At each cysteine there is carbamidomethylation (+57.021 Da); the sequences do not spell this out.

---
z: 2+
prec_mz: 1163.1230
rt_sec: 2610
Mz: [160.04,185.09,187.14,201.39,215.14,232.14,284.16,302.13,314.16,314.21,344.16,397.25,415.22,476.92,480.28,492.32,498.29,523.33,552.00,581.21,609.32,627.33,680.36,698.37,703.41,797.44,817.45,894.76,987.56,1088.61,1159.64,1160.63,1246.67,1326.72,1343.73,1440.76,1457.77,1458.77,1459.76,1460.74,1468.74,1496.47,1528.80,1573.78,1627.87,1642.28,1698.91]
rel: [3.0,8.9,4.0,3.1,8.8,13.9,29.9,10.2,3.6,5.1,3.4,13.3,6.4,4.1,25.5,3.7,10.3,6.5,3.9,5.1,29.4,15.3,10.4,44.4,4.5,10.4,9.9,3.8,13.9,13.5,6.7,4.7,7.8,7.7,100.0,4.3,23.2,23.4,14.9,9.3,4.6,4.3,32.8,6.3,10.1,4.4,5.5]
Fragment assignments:
* 232.14 = y2+ +GR
* 703.41 = y7+
* 817.45 = y8+ +N
* 987.56 = y10+ +GI
* 1088.61 = y11+ +T
* 1159.64 = y12+ +A
* 1246.67 = y13+ +S
* 1343.73 = y14+ +P
* 1457.77 = y15+ +N
* 1528.80 = y16+ +A
* 1627.87 = y17+ +V
* 1698.91 = y18+ +A
* 185.09 = b2+ +(+26)-TG
* 284.16 = b3+ +V
* 397.25 = b4+ +L
* 498.29 = b5+ +T
* 627.33 = b6+ +E
* 698.37 = b7+ +A
* 797.44 = b8+ +V
* 480.28 = b5-H2O+
* 609.32 = b6-H2O+
* 680.36 = b7-H2O+
* 187.14 = internal-LT-CO
* 215.14 = internal-LT
* 302.13 = internal-TEA
* 314.21 = internal-VLT
* 415.22 = internal-LTEA
* 1458.77 = y15+ iso1
Candidates, best first:
1) (+26)-TGVLTEAVANPSATGINTSALVGR - 0.85
Modifications: an acetaldehyde adduct on the N-terminus; Theoretical neutral mass: 2324.2336 Da; Precursor error: -0.9 ppm; Intensity explained: 83%; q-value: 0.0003; Source protein: Candidate beta-1,3-glucanase Glycoside hydrolase family 16 (Fjoh_4177, A5FC91); Residues: 394-417; Protein's organism: Flavobacterium johnsoniae; Observed mass: 2324.231 Da; Order not fixed by the main ion series: T1-G2, G15-I16, T18-V22, G23-R24

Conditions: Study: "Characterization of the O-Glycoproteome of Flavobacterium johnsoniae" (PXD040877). The specimen is from Flavobacterium johnsoniae UW101. Sample details: strain: UW101; extract: SDS-PAGE gel bands, trypsin digest. The proteins underwent trypsin digestion. Source instrument: Orbitrap Fusion Lumos.